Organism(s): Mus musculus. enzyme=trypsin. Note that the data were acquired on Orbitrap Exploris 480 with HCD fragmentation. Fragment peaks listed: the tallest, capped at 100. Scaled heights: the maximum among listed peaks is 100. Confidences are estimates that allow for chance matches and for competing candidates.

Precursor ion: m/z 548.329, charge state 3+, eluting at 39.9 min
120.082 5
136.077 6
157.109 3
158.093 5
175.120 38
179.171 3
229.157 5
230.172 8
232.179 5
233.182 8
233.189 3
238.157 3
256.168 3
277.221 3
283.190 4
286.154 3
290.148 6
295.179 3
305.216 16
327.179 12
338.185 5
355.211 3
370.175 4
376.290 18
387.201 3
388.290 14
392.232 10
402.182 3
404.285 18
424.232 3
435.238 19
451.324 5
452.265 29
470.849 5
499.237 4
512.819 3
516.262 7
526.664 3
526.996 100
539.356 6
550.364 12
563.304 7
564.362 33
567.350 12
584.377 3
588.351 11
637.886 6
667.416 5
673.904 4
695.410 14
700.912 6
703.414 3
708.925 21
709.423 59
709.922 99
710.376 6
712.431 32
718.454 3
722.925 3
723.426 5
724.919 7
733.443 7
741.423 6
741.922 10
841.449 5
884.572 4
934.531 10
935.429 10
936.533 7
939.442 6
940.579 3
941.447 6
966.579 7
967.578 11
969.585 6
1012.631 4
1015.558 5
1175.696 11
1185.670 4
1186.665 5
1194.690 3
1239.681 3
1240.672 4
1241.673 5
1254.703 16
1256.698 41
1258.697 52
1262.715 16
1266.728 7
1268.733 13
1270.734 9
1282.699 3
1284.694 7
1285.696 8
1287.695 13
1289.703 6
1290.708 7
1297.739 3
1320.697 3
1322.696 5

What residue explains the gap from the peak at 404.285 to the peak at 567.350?
The difference is 163.065, which corresponds to tyrosine (Y), residue mass 163.063.

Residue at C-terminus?
R (arginine).

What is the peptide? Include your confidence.
(tmtpro)-VYQK(tmtpro)PPM(ox)R
Reliability: 95%

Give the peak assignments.
175.120 y1
516.262 y4
404.285 b1
567.350 b2
695.410 b3
564.362 b4^2+
157.109 y1-18
158.093 y1-17
355.211 y3-64
402.182 y3-17
452.265 y4-64
499.237 y4-17
884.572 y5-64
1012.631 y6-64
1175.696 y7-64
376.290 a1
539.356 a2
667.416 a3
526.996 precursor-64^3+
136.077 immonium Y
305.216 tag ion

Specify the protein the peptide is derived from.
Catenin delta-2 (Ctnnd2, O35927), residues 425 to 432.

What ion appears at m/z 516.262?
That's y4 at m/z 516.262, in other words the last 4 residues (PPMR), charge 1+.

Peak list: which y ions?
y1 and y4.

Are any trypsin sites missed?
Zero missed sites.